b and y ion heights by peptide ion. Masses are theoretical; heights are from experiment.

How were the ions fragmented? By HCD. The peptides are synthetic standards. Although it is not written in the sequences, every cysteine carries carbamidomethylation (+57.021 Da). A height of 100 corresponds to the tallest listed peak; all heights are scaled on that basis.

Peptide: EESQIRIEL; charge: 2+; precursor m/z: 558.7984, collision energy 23
[132.102, 44%] (y1)
[259.092, 38%] (b2)
[261.145, 18%] (y2)
[346.124, 4%] (b3)
[374.229, 11%] (y3)
[386.240, 6%] (y6(2+))
[428.730, 2%] (b7(2+))
[429.756, 23%] (y7(2+))
[474.183, 7%] (b4)
[493.251, 28%] (b8(2+))
[494.277, 3%] (y8(2+))
[530.330, 100%] (y4)
[587.267, 8%] (b5)
[643.414, 70%] (y5)
[743.368, 13%] (b6)
[771.472, 20%] (y6)
[856.452, 17%] (b7)
[858.504, 94%] (y7)
[985.495, 15%] (b8)

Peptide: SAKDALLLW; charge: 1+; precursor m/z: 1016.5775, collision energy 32
[159.076, 3%] (b2)
[205.097, 2%] (y1)
[287.171, 9%] (b3)
[318.181, 5%] (y2)
[402.198, 40%] (b4)
[473.235, 49%] (b5)
[586.320, 88%] (b6)
[699.404, 100%] (b7)
[812.488, 50%] (b8)
[858.508, 4%] (y7)

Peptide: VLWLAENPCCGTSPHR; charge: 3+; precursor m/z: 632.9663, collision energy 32
[175.119, 20%] (y1)
[205.119, 2%] (y3(2+))
[213.160, 32%] (b2)
[312.178, 4%] (y2)
[399.239, 23%] (b3)
[407.685, 2%] (y7(2+))
[409.231, 36%] (y3)
[487.700, 10%] (y8(2+))
[496.263, 22%] (y4)
[512.323, 6%] (b4)
[536.227, 100%] (y9(2+))
[583.360, 3%] (b5)
[593.248, 27%] (y10(2+))
[597.310, 9%] (y5)
[654.332, 37%] (y6)
[657.769, 5%] (y11(2+))
[693.288, 23%] (y12(2+))
[712.403, 1%] (b6)
[749.830, 16%] (y13(2+))
[814.362, 45%] (y7)
[842.870, 8%] (y14(2+))
[974.393, 15%] (y8)
[1071.446, 73%] (y9)
[1185.489, 16%] (y10)
[1314.531, 8%] (y11)
[1385.568, 10%] (y12)

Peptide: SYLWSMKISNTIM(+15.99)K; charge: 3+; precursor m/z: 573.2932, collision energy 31
[147.113, 17%] (y1)
[251.103, 100%] (b2)
[294.148, 31%] (y2)
[364.187, 17%] (b3)
[407.232, 4%] (y3)
[475.771, 14%] (y8(2+))
[508.280, 4%] (y4)
[541.291, 12%] (y9(2+))
[550.266, 5%] (b4)
[584.807, 64%] (y10(2+))
[622.323, 7%] (y5)
[656.324, 1%] (b11(2+))
[677.846, 94%] (y11(2+))
[709.355, 30%] (y6)
[734.389, 85%] (y12(2+))
[815.920, 3%] (y13(2+))
[822.439, 28%] (y7)
[950.534, 12%] (y8)
[1081.574, 7%] (y9)
[1168.606, 10%] (y10)